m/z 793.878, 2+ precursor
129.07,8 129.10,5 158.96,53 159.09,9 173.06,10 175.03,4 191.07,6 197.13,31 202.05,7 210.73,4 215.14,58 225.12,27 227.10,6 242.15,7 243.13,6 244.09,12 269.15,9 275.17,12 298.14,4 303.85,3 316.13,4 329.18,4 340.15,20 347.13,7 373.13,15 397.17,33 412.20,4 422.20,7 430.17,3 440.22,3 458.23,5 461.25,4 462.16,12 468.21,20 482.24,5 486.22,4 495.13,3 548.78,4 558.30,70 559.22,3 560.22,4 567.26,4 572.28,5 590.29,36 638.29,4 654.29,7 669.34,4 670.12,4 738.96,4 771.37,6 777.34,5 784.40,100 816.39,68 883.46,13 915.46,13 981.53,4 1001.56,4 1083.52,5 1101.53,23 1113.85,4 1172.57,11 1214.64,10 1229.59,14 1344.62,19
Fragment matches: nothing assigned
Top candidate: not identified
Measured neutral mass: 1585.741 Da

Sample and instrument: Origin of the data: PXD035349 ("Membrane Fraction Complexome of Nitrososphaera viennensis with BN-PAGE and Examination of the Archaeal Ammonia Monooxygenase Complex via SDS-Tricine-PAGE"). The sample comes from Nitrososphaera viennensis EN76. Experimental condition: strain: EN76; material: membrane fraction; medium: freshwater medium with ammonium chloride and pyruvate; setting: continuous bioreactor culture; extract: n-dodecyl-beta-D-maltoside solubilised membrane proteins, gel bands. Cleavage enzyme: trypsin. These spectra were measured on Q Exactive HF. The software merged each recognised isotope cluster into one peak at charge 1.